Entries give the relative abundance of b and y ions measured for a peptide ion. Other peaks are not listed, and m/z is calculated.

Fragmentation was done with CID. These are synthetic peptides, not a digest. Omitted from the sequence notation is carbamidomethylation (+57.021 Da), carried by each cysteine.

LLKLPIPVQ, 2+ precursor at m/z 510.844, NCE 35
    147.076	5.0 y1
    227.175	11.0 b2
    246.145	3.0 y2
    343.198	78.0 y3
    355.270	8.0 b3
    388.276	2.0 b7++
    397.760	5.0 y7++
    437.810	12.0 b8++
    454.302	9.0 y8++
    456.282	8.0 y4
    468.354	22.0 b4
    553.334	21.0 y5
    565.407	5.0 b5
    666.419	20.0 y6
    678.491	100.0 b6
    775.544	4.0 b7
    794.513	69.0 y7
    874.612	39.0 b8
    907.598	4.0 y8

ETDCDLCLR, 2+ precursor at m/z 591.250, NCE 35
    175.119	9.0 y1
    231.098	1.0 b2
    288.203	32.0 y2
    346.124	2.0 b3
    418.691	11.0 y6++
    448.234	100.0 y3
    476.205	14.0 y7++
    506.155	2.0 b4
    526.729	3.0 y8++
    561.318	27.0 y4
    621.182	1.0 b5
    676.345	31.0 y5
    734.266	5.0 b6
    836.375	7.0 y6
    894.297	3.0 b7
    951.402	13.0 y7
    1007.381	5.0 b8

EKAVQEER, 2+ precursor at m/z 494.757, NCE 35
    175.119	17.1 y1
    258.145	11.4 b2
    304.162	37.1 y2
    329.182	11.4 b3
    330.669	2.9 y5++
    343.179	2.9 b6++
    366.188	2.9 y6++
    407.701	2.9 b7++
    428.250	11.4 b4
    430.235	37.1 y7++
    433.204	28.6 y3
    556.309	5.7 b5
    561.263	65.7 y4
    660.331	34.3 y5
    685.352	17.1 b6
    731.368	100.0 y6
    814.394	11.4 b7

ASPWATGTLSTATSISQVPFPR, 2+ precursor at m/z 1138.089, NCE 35
    419.240	2.0 y3
    442.208	2.0 b4
    513.246	8.0 b5
    516.293	100.0 y4
    601.830	2.0 y11++
    614.293	5.0 b6
    615.361	40.0 y5
    652.354	1.0 y12++
    671.315	2.0 b7
    743.420	14.0 y6
    752.412	2.0 y14++
    772.362	5.0 b8
    802.936	2.0 y15++
    830.452	85.0 y7
    831.446	12.0 y16++
    881.970	4.0 y17++
    885.446	16.0 b9
    917.489	4.0 y18++
    943.536	19.0 y8
    972.479	18.0 b10
    1010.529	4.0 y19++
    1030.568	43.0 y9
    1059.055	59.0 y20++
    1073.526	37.0 b11
    1102.571	11.0 y21++
    1131.616	15.0 y10
    1144.563	3.0 b12
    1202.653	25.0 y11
    1245.611	13.0 b13
    1303.700	26.0 y12
    1332.643	5.0 b14
    1390.733	62.0 y13
    1445.727	13.0 b15
    1503.817	15.0 y14
    1532.759	6.0 b16
    1604.864	3.0 y15
    1660.818	27.0 b17
    1661.886	19.0 y16
    1759.886	68.0 b18
    1762.933	14.0 y17
    1833.970	5.0 y18
    1856.939	1.0 b19

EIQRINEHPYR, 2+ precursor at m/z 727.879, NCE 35
    338.182	3.1 y2
    435.235	18.8 y3
    510.765	4.7 b8++
    527.294	4.7 b4
    542.786	4.7 y8++
    559.291	3.1 b9++
    572.294	100.0 y4
    606.815	3.1 y9++
    640.378	6.2 b5
    663.357	57.8 y10++
    701.337	6.2 y5
    754.421	9.4 b6
    815.379	10.9 y6
    883.463	90.6 b7
    928.464	12.5 y7
    1020.522	35.9 b8
    1280.638	18.8 b10